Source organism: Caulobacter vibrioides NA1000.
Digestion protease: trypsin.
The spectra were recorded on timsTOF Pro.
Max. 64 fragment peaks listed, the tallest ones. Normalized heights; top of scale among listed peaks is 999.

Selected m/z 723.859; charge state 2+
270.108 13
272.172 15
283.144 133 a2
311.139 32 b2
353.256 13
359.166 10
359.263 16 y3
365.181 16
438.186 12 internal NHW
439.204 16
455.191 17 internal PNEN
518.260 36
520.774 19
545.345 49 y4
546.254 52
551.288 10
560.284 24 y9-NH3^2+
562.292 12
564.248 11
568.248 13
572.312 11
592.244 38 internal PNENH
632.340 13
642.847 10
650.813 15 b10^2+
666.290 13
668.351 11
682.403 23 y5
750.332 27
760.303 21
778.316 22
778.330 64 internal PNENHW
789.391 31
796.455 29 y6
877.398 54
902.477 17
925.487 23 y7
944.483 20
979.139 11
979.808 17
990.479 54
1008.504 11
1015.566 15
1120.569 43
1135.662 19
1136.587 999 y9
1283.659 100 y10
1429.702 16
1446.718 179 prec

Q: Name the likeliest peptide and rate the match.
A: YFPNENHWVLK (high, 99%)

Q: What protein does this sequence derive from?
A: Acylamino-acid-releasing enzyme (CCNA_02065, A0A0H3C9P9), residues 664 to 674.

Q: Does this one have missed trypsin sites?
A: No.

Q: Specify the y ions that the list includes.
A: y3, y4, y5, y6, y7, y9 and y10.

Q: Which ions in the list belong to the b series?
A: b2 and b10.